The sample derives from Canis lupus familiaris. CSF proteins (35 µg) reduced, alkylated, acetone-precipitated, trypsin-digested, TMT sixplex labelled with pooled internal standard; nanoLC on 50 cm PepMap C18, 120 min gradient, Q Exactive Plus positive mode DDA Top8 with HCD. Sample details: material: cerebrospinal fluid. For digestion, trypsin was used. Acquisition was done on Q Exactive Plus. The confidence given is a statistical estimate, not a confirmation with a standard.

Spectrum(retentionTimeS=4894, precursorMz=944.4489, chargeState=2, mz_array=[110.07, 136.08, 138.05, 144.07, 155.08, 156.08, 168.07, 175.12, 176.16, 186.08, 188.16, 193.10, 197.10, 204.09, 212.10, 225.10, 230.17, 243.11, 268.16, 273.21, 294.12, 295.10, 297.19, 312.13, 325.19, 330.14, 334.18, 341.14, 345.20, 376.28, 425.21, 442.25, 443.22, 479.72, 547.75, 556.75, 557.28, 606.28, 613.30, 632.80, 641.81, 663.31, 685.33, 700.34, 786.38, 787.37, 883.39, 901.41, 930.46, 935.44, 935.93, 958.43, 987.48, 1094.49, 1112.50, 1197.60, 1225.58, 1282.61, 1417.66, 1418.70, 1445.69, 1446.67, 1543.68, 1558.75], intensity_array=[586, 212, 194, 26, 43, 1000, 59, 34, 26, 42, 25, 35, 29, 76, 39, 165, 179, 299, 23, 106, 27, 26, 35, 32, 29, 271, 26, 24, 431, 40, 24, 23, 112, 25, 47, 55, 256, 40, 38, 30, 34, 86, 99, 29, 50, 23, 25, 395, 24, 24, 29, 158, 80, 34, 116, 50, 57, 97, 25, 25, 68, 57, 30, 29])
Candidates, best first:
  [+229.1629]-DPDQTDGPGLGYLSSH (99%)
Mods: a TMT 6/10/11-plex tag on the N-terminus; Chemical formula: C78[13C]4H123N20[15N]O30; Monoisotopic mass: 1886.8849 Da; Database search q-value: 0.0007; Species: Canis lupus; Neutral mass: 1886.883 Da; Peptide ends: one end was not made by the enzyme; Order not shown by the fragments: P8-G9
Fragment annotation:
  110.07 immonium H
  136.08 immonium Y
  155.08 GP internal
  156.08 y1
  212.10 GPG internal
  225.10 y2-H2O
  230.17 cleaved tag
  243.11 y2
  268.16 PGL internal
  312.13 y3-H2O
  325.19 GPGL internal
  330.14 y3
  334.18 LGY internal
  341.14 PDQ internal
  345.20 b1
  425.21 y4-H2O
  442.25 b2
  443.22 y4
  557.28 b3
  606.28 y5
  663.31 y6
  685.33 b4
  786.38 b5
  883.39 b6-H2O
  901.41 b6
  930.46 y9
  935.44 prec-H2O 2+
  935.93 prec-NH3 2+
  958.43 b7
  987.48 y10
  1094.49 b9-H2O
  1112.50 b9
  1197.60 a10
  1225.58 b10
  1282.61 b11
  1445.69 b12
  1446.67 y14
  1543.68 y15
  1558.75 b13